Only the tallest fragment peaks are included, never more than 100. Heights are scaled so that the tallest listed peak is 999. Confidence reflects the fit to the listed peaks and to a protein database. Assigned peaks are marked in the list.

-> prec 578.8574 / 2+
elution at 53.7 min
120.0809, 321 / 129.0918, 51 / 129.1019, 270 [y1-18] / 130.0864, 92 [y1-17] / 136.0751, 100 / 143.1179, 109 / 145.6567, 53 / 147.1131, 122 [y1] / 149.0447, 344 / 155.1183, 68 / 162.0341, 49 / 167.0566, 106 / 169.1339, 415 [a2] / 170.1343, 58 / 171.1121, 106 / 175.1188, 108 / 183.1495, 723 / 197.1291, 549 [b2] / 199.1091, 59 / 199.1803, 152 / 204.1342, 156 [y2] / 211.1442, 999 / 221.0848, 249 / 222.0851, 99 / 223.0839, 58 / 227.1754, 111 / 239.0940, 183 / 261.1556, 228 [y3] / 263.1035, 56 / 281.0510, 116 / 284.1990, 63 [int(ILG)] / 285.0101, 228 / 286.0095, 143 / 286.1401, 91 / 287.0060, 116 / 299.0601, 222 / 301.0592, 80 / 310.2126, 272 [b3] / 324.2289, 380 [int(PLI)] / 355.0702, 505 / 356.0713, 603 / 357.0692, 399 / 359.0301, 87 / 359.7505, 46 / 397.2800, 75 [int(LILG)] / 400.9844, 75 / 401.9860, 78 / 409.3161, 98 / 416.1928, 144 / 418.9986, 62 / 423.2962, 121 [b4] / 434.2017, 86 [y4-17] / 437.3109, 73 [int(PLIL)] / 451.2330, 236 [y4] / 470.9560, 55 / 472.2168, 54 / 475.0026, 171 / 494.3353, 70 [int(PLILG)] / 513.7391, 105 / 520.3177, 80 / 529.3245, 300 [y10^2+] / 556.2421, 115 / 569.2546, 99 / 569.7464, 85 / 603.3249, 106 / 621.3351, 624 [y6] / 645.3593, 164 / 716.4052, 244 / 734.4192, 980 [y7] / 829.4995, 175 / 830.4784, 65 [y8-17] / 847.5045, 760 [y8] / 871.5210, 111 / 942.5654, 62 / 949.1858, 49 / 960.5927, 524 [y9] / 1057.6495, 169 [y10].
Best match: VPLILGIW(kyn)GGK (confidence 90%)
Modifications: oxidation to kynurenine on W8; Chemical formula: C56H93N13O13; Calculated monoisotopic mass: 1155.7016 Da; Precursor error: -1.2 ppm; Explained intensity: 43%; Neutral mass: 1155.700 Da; Residues the ladder does not order: G6-I7

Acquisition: The biological material was derived from Arabidopsis thaliana. Enzymatic digestion was performed using trypsin. Which instrument and fragmentation? Orbitrap Exploris 480 and HCD.